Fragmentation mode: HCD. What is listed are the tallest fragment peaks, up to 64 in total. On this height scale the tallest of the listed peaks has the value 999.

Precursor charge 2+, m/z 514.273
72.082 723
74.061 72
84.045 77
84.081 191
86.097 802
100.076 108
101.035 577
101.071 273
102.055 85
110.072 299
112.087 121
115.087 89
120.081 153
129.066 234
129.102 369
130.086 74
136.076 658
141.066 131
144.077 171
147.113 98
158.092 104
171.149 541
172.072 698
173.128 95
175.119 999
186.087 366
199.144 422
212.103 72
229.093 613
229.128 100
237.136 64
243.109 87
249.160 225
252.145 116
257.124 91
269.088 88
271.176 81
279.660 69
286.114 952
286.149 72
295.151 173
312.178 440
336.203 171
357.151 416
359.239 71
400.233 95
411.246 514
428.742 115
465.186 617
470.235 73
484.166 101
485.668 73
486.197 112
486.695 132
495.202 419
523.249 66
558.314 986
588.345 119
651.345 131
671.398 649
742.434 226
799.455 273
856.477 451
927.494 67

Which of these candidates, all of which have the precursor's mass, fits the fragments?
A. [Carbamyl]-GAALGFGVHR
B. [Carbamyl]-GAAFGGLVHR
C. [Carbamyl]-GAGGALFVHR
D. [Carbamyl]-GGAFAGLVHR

[Carbamyl]-GAGGALFVHR, choice C. b and y ions matched to peaks: 8 for A, 8 for B, 17 for C and 7 for D.

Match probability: 99%
Fragment assignments: immonium V = 72.082, immonium L/I = 86.097, b1 = 101.035, internal-AG-CO = 101.071, immonium H = 110.072, immonium R-NH3 = 112.087, immonium F = 120.081, internal-AG = 129.066, a2 = 144.077, y1-NH3 = 158.092, b2 = 172.072, y1 = 175.119, internal-AGG = 186.087, b3 = 229.093, internal-VH = 237.136, internal-AGGA = 257.124, b4 = 286.114, y2-NH3 = 295.151, y2 = 312.178, y5 2+ = 336.203, b5 = 357.151, y7 2+ = 400.233, y3 = 411.246, y8 2+ = 428.742, b6 = 470.235, y4 = 558.314, y5 = 671.398, y6 = 742.434, y7 = 799.455, y8 = 856.477